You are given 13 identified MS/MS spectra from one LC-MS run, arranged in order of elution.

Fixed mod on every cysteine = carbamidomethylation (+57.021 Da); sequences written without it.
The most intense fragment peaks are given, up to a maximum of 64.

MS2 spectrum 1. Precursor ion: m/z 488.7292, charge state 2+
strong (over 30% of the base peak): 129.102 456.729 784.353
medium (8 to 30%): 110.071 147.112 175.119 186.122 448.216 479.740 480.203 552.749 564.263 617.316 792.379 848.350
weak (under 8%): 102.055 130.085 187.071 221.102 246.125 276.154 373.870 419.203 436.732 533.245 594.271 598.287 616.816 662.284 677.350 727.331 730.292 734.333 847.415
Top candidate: KGEENPM(+15.99)R
Reliability: 90%
Modified residues: oxidation on M7 | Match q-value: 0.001
Assignments: 456.729 (parent-CH4SO(2+)) | 784.353 (y7-CH4SO) | 848.350 (y7) | 175.119 (y1) | 186.122 (b2) | 662.284 (y5) | 598.287 (y5-CH4SO) | 419.203 (y3) | 102.055 (E immonium) | 727.331 (y6-CH4SO) | 533.245 (y4)

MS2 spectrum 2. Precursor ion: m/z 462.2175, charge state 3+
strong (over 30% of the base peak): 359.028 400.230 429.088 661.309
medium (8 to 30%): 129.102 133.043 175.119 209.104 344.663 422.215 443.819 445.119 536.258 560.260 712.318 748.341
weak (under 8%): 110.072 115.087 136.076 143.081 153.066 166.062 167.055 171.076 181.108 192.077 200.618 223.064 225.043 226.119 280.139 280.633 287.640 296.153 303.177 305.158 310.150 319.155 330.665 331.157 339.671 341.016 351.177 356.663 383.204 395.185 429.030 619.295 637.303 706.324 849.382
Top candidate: AHAAANTSTCPQR
Reliability: 99%
Modified residues: only the fixed ones | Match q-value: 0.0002
Assignments: 400.230 (y3) | 661.309 (y5) | 560.260 (y4) | 209.104 (b2) | 536.258 (b6) | 175.119 (y1) | 422.215 (b5) | 748.341 (y6) | 133.043 (C(cam) immonium) | 351.177 (b4) | 280.139 (b3) | 619.295 (b7-H2O) | 110.072 (H immonium) | 383.204 (y3-NH3) | 200.618 (y3(2+)) | 310.150 (b7-H2O(2+)) | 331.157 (y5(2+)) | 637.303 (b7) | 319.155 (b7(2+)) | 303.177 (y2) | 143.081 (internal AA) | 849.382 (y7) | 181.108 (a2) | 706.324 (b8-H2O) | 226.119 (internal PQ) | 280.633 (y4(2+)) | 115.087 (internal AA-CO)

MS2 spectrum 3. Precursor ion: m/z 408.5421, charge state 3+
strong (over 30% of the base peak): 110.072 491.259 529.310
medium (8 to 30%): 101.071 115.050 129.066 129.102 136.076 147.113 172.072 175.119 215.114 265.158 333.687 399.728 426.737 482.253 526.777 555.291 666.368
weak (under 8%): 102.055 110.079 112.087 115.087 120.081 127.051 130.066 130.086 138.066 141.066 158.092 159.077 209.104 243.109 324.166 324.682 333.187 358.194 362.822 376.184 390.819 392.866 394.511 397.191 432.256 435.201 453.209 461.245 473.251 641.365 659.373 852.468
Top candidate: GGGAESVHPVTGR
Reliability: 99%
Modified residues: none | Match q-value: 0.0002
Assignments: 529.310 (y5) | 110.072 (H immonium) | 491.259 (y9(2+)) | 115.050 (b2) | 333.687 (y6(2+)) | 426.737 (y8(2+)) | 175.119 (y1) | 172.072 (b3) | 482.253 (y9-H2O(2+)) | 666.368 (y6) | 101.071 (internal GA-CO) | 129.066 (internal GA) | 526.777 (y10(2+)) | 555.291 (y11(2+)) | 215.114 (y2-NH3) | 265.158 (y5(2+)) | 102.055 (E immonium) | 432.256 (y4) | 324.166 (internal SVH) | 112.087 (R-NH3 immonium) | 333.187 (y3) | 141.066 (internal TG-H2O) | 453.209 (internal ESVH) | 852.468 (y8) | 243.109 (b4) | 159.077 (internal TG) | 324.682 (y6-H2O(2+)) | 158.092 (y1-NH3)

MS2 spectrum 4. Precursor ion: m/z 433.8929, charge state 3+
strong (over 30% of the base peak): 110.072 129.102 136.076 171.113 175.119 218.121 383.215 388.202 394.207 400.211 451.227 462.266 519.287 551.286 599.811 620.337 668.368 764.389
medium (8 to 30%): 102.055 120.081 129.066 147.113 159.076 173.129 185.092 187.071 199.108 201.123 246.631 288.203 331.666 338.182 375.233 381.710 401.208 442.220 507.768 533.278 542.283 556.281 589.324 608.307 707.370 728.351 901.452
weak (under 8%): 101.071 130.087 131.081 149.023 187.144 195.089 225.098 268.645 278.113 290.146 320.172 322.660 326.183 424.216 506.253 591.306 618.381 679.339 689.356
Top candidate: TPSLHGSTGSSIR
Reliability: 99%
Modified residues: none | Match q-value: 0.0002
Assignments: 451.227 (y9(2+)) | 764.389 (y8) | 599.811 (y12(2+)) | 110.072 (H immonium) | 400.211 (y12(3+)) | 519.287 (y5) | 171.113 (a2) | 551.286 (y11(2+)) | 175.119 (y1) | 620.337 (y6) | 462.266 (y4) | 707.370 (y7) | 901.452 (y9) | 375.233 (y3) | 201.123 (internal SL) | 199.108 (b2) | 338.182 (internal SLH) | 159.076 (internal TG) | 542.283 (y11-H2O(2+)) | 507.768 (y10(2+)) | 185.092 (internal PS) | 442.220 (y9-H2O(2+)) | 173.129 (internal SL-CO) | 331.666 (b7-H2O(2+)) | 288.203 (y2) | 689.356 (y7-H2O) | 268.645 (b5(2+)) | 591.306 (y12-NH3(2+)) | 131.081 (internal TG-CO) | 320.172 (internal SLH-H2O) | 195.089 (internal HG)

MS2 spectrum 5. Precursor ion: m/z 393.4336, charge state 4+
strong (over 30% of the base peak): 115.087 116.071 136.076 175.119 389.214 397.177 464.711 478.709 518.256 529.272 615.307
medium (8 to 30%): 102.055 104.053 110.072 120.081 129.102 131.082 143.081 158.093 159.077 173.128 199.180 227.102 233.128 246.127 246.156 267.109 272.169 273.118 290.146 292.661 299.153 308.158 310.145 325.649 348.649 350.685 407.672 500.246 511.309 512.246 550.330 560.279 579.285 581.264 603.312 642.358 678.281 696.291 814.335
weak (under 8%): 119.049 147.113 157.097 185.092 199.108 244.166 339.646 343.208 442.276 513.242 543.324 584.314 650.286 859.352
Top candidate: HEKDADPYPEVDR
Reliability: 99%
Modified residues: none | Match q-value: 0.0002
Assignments: 136.076 (Y immonium) | 478.709 (b8(2+)) | 389.214 (y3) | 175.119 (y1) | 397.177 (b7(2+)) | 518.256 (y4) | 615.307 (y5) | 290.146 (y2) | 500.246 (y4-H2O) | 348.649 (b6(2+)) | 308.158 (y5(2+)) | 110.072 (H immonium) | 696.291 (b6) | 678.281 (b6-H2O) | 299.153 (y5-H2O(2+)) | 267.109 (b2) | 227.102 (internal PE) | 102.055 (E immonium) | 581.264 (b5) | 273.118 (y2-NH3) | 158.093 (y1-NH3) | 199.108 (internal PE-CO) | 339.646 (b6-H2O(2+))

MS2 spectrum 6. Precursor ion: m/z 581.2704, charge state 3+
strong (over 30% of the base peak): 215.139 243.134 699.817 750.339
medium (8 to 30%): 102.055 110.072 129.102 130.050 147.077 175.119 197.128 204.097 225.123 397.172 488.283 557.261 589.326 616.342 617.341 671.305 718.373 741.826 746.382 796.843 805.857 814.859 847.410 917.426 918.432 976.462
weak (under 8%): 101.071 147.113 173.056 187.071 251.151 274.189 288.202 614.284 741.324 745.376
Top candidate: LETGGGNHEEESEVVR
Reliability: 99%
Modified residues: none | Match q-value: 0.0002
Assignments: 750.339 (y14(2+)) | 215.139 (a2) | 243.134 (b2) | 699.817 (y13(2+)) | 741.826 (y14-NH3(2+)) | 671.305 (y12(2+)) | 805.857 (y15-H2O(2+)) | 175.119 (y1) | 102.055 (E immonium) | 225.123 (b2-H2O) | 557.261 (y9(2+)) | 976.462 (y8) | 814.859 (y15(2+)) | 847.410 (y7) | 110.072 (H immonium) | 718.373 (y6) | 589.326 (y5) | 614.284 (y10(2+)) | 274.189 (y2)

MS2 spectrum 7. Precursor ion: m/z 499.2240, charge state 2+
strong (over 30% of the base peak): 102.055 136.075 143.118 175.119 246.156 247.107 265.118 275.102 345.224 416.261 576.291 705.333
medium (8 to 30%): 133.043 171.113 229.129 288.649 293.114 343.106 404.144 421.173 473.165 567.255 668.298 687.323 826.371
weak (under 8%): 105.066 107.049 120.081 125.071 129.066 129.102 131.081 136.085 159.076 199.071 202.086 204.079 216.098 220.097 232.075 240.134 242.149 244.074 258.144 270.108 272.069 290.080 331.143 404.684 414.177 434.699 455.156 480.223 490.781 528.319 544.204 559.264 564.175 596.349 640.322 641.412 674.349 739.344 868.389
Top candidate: EYECAVAR
Reliability: 99%
Modified residues: only the fixed ones | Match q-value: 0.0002
Assignments: 576.291 (y5) | 705.333 (y6) | 416.261 (y4) | 265.118 (a2) | 246.156 (y2) | 345.224 (y3) | 143.118 (internal AV-CO) | 275.102 (b2-H2O) | 102.055 (a1) | 136.075 (Y immonium) | 175.119 (y1) | 687.323 (y6-H2O) | 133.043 (C(cam) immonium) | 404.144 (b3-H2O) | 293.114 (b2) | 171.113 (internal AV) | 288.649 (y5(2+)) | 229.129 (y2-NH3) | 272.069 (internal EC-H2O) | 290.080 (internal EC) | 559.264 (y5-NH3) | 564.175 (b4-H2O) | 331.143 (internal CAV) | 232.075 (internal CA) | 242.149 (internal AVA) | 868.389 (y7) | 434.699 (y7(2+)) | 204.079 (internal CA-CO)

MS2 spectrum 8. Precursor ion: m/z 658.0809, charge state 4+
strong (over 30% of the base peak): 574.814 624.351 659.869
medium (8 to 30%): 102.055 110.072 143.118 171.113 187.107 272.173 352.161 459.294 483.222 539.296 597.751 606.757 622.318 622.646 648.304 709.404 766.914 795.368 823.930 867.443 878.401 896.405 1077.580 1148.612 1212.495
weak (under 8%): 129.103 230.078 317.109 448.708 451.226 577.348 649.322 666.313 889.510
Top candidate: DVHVGSAETSNDVAVASTGSGTKPSKK
Reliability: 99%
Modified residues: none | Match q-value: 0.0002
Assignments: 659.869 (y14(2+)) | 624.351 (y13(2+)) | 574.814 (y12(2+)) | 795.368 (b8) | 709.404 (y15(2+)) | 766.914 (y16(2+)) | 539.296 (y11(2+)) | 823.930 (y17(2+)) | 1212.495 (b12) | 867.443 (y18(2+)) | 143.118 (internal VA-CO) | 606.757 (b12(2+)) | 459.294 (y4) | 352.161 (b3) | 1077.580 (y11) | 171.113 (internal VA) | 648.304 (b7-H2O) | 597.751 (b12-H2O(2+)) | 896.405 (b9) | 110.072 (H immonium) | 187.107 (a2) | 483.222 (b10-H2O(2+)) | 102.055 (E immonium) | 878.401 (b9-H2O) | 1148.612 (y12) | 451.226 (b4) | 448.708 (b9(2+)) | 889.510 (y9) | 230.078 (internal ND) | 666.313 (b7) | 317.109 (internal SND) | 129.103 (y1-H2O)

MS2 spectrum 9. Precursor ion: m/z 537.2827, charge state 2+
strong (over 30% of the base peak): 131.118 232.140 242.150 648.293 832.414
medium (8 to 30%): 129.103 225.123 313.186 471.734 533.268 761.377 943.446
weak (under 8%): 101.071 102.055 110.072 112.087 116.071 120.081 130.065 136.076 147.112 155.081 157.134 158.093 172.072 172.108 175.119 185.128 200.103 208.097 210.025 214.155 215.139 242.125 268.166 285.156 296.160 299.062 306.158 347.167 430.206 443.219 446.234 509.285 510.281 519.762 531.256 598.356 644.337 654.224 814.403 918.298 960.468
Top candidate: LQALDSVDGR
Reliability: 99%
Modified residues: none | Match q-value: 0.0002
Assignments: 832.414 (y8) | 242.150 (b2) | 648.293 (y6) | 232.140 (y2) | 533.268 (y5) | 313.186 (b3) | 761.377 (y7) | 225.123 (b2-NH3) | 471.734 (y9-H2O(2+)) | 943.446 (y9-NH3) | 175.119 (y1) | 347.167 (y3) | 960.468 (y9) | 157.134 (internal AL-CO) | 446.234 (y4) | 296.160 (b3-NH3) | 214.155 (a2) | 200.103 (internal QA) | 101.071 (Q immonium) | 814.403 (y8-H2O) | 185.128 (internal AL) | 172.108 (internal QA-CO) | 112.087 (R-NH3 immonium) | 158.093 (y1-NH3)

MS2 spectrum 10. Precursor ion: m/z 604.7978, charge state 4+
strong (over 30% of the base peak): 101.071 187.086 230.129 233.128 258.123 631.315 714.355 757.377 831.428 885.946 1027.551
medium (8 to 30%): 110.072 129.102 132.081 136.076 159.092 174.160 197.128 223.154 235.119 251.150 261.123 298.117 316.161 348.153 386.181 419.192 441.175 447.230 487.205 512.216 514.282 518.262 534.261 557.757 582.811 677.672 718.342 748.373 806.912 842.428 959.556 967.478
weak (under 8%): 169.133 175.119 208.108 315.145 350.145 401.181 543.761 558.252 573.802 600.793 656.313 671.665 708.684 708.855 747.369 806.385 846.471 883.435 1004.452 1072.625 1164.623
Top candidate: AWQPYSAVPHDHPVLSPSGTNR
Reliability: 99%
Modified residues: none | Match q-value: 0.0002
Assignments: 757.377 (y14(2+)) | 258.123 (b2) | 230.129 (a2) | 885.946 (y17(2+)) | 101.071 (Q immonium) | 631.315 (y6) | 233.128 (internal PY-CO) | 1027.551 (y10) | 831.428 (y8) | 316.161 (y6(2+)) | 718.342 (y7) | 677.672 (y19(3+)) | 967.478 (y18(2+)) | 110.072 (H immonium) | 136.076 (Y immonium) | 261.123 (internal PY) | 806.912 (y15(2+)) | 487.205 (internal PHDH) | 534.261 (y5) | 386.181 (b3) | 419.192 (internal PYSA) | 748.373 (y14-H2O(2+)) | 159.092 (W immonium) | 514.282 (y10(2+)) | 197.128 (internal VP) | 348.153 (internal PYS) | 235.119 (internal PH) | 582.811 (y11(2+)) | 518.262 (internal PYSAV) | 447.230 (y4) | 842.428 (y16(2+)) | 708.855 (y13(2+)) | 169.133 (internal VP-CO) | 350.145 (internal PHD) | 315.145 (internal WQ) | 573.802 (y11-H2O(2+)) | 175.119 (y1)

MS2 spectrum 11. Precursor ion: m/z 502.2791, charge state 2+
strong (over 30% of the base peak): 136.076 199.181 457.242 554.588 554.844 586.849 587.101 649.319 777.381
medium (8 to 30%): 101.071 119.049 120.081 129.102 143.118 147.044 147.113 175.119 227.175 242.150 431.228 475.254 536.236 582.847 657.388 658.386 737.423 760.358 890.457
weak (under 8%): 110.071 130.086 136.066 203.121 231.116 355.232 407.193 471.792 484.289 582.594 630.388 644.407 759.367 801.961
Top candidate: LLQLEMEK
Reliability: 99%
Modified residues: none | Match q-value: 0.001
Assignments: 199.181 (a2) | 777.381 (y6) | 649.319 (y5) | 760.358 (y6-NH3) | 890.457 (y7) | 227.175 (b2) | 101.071 (Q immonium) | 129.102 (y1-H2O) | 147.113 (y1) | 536.236 (y4) | 759.367 (y6-H2O) | 407.193 (y3) | 355.232 (b3) | 130.086 (y1-NH3)

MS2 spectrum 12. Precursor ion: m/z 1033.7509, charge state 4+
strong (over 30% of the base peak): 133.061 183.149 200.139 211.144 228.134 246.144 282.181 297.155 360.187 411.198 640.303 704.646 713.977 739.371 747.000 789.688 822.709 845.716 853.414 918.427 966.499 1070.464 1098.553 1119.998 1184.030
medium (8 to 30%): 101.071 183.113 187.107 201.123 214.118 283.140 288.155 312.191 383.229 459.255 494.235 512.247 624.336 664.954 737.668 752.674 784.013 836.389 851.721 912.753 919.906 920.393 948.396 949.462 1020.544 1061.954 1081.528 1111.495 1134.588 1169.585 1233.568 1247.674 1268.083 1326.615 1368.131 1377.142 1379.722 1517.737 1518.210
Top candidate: GPEDNQGQQAPHHQAGGEGPFVQVSVTPLAPGQQTQVNIN
Reliability: 90%
Modified residues: none | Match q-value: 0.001
Assignments: 228.134 (y2-H2O) | 1119.998 (b22(2+)) | 1098.553 (y10) | 282.181 (internal PLA) | 789.688 (b23(3+)) | 1070.464 (b21(2+)) | 1184.030 (b23(2+)) | 211.144 (internal PL) | 246.144 (y2) | 918.427 (b27(3+)) | 133.061 (y1) | 747.000 (b22(3+)) | 183.149 (internal PL-CO) | 297.155 (internal QAP) | 360.187 (y3) | 713.977 (b21(3+)) | 640.303 (internal PGQQTQ) | 411.198 (internal PGQQ) | 822.709 (b24(3+)) | 1233.568 (b24(2+)) | 288.155 (internal SVT) | 101.071 (Q immonium) | 948.396 (b19(2+)) | 1379.722 (y13) | 283.140 (internal PGQ) | 1377.142 (b27(2+)) | 214.118 (internal VN) | 1268.083 (b25-H2O(2+)) | 383.229 (internal TPLA) | 1326.615 (b26(2+)) | 1081.528 (y10-NH3) | 312.191 (internal TPL) | 1517.737 (b30(2+)) | 851.721 (b25(3+)) | 664.954 (b20(3+)) | 1169.585 (y11) | 459.255 (y4) | 1111.495 (b22-NH3(2+)) | 1368.131 (b27-H2O(2+)) | 183.113 (internal VT-H2O) | 512.247 (internal PGQQT) | 187.107 (internal VS) | 201.123 (internal VT) | 1061.954 (b21-NH3(2+))

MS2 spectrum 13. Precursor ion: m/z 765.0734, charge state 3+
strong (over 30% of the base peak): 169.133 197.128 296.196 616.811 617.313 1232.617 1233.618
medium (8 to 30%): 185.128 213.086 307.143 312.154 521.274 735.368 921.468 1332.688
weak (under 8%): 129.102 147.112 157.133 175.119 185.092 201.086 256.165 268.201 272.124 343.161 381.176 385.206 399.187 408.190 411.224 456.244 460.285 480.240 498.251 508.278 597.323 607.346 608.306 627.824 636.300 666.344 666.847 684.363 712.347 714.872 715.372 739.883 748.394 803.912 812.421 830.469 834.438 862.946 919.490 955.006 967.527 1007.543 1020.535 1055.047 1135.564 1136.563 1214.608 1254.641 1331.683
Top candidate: LAAEALTQQLTDAHQEIATLR
Reliability: 90%
Modified residues: none | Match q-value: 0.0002
Assignments: 185.128 (b2) | 862.946 (y15(2+)) | 157.133 (a2) | 1136.563 (y10-NH3) | 919.490 (y16(2+)) | 803.912 (y14-NH3(2+)) | 256.165 (b3) | 955.006 (y17(2+)) | 1254.641 (y11) | 739.883 (y13-NH3(2+)) | 812.421 (y14(2+)) | 967.527 (y8) | 1055.047 (y19(2+)) | 830.469 (y7) | 456.244 (b5) | 175.119 (y1) | 748.394 (y13(2+)) | 627.824 (y11(2+)) | 684.363 (y12(2+)) | 460.285 (y4) | 385.206 (b4)
Further peaks fit a co-eluting peptide: VPVPDVSVVDLTCK/2 at m/z 764.41, with 147.112 (y1) | 197.128 (b2) | 296.196 (b3) | 307.143 (y2) | 408.190 (y3) | 508.278 (b5) | 521.274 (y4) | 607.346 (b6) | 636.300 (y5) | 735.368 (y6) | 834.438 (y7) | 921.468 (y8) | 1007.543 (b10) | 1020.535 (y9) | 1135.564 (y10) | 1232.617 (y11) | 1331.683 (y12)

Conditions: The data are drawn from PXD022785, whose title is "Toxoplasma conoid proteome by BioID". Sample species: Toxoplasma gondii RH. The study sought to identify conoid-associated proteins in Toxoplasma gondii tachyzoites by proximity biotinylation (BioID). Three apical bait proteins (SAS6L, RNG2, MORN3) were fused to the biotin ligase BirA*, and streptavidin-enriched proteins were compared with those from the untagged parental line by label-free spectral counting. Recorded for this sample: strain: RH Δku80 TATi; material: tachyzoites; treatment: biotin; dose: 150 µM; time: 24 h; medium: ED1 medium in human foreskin fibroblasts; extract: streptavidin pulldown. Proteolytic enzyme: trypsin. Instrument used: Q Exactive.